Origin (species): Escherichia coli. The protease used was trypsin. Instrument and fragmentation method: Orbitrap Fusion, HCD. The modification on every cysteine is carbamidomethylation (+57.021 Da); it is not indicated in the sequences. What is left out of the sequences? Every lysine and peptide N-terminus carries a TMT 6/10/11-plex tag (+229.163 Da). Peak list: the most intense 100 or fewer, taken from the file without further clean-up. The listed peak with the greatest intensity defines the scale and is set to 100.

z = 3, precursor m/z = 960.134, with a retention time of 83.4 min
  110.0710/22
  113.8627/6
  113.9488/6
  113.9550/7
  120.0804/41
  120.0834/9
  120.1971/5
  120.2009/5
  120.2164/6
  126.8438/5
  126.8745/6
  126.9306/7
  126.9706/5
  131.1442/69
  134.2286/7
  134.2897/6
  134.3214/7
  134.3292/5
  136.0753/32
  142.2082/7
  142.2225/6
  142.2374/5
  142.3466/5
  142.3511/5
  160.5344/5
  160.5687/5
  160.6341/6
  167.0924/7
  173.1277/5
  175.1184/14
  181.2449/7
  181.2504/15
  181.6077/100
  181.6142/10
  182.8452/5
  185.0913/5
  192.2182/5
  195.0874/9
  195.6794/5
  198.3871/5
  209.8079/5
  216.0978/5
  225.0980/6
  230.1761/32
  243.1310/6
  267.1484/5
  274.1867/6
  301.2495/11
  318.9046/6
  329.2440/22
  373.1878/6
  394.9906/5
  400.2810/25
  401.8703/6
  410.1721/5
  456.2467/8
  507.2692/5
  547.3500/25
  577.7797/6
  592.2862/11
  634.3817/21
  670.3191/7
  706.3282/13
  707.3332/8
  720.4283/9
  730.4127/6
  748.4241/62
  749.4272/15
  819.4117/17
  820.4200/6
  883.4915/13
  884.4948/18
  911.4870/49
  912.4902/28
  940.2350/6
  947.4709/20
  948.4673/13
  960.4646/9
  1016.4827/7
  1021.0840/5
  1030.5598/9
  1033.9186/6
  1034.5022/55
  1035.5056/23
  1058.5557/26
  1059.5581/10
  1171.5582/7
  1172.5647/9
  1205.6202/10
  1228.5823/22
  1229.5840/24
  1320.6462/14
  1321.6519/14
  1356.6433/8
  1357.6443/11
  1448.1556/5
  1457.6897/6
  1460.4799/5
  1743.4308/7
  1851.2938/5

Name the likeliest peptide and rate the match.
VAFSNYFFDTTQGHSQINGCTVR
P(correct): 0.99

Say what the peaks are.
imm. H at 110.0710; imm. F at 120.0804; reporter at 131.1442; imm. Y at 136.0753; internal-GH-CO at 167.0924; y1 at 175.1184; internal-GH at 195.0874; internal-SQ at 216.0978; internal-HS at 225.0980; y2 at 274.1867; b1 at 329.2440; b2 at 400.2810; internal-FFD at 410.1721; b3 at 547.3500; y10-NH3++ at 577.7797; y5 at 592.2862; b4 at 634.3817; y12-NH3++ at 670.3191; y6 at 706.3282; y6 13C at 707.3332; a5 at 720.4283; b5-H2O at 730.4127; b5 at 748.4241; b5 13C at 749.4272; y7 at 819.4117; y7 13C at 820.4200; a6 at 883.4915; b6 at 911.4870; b6 13C at 912.4902; y8 at 947.4709; y8 13C at 948.4673; y9-H2O at 1016.4827; a7 at 1030.5598; y9 at 1034.5022; y9 13C at 1035.5056; b7 at 1058.5557; b7 13C at 1059.5581; y10 at 1171.5582; b19++ at 1172.5647; b8 at 1205.6202; y11 at 1228.5823; y11 13C at 1229.5840; b9 at 1320.6462; b9 13C at 1321.6519; y12 at 1356.6433; y12 13C at 1357.6443; y13 at 1457.6897

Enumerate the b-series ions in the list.
b1, b2, b3, b4, b5, b6, b7, b8, b9 and b19.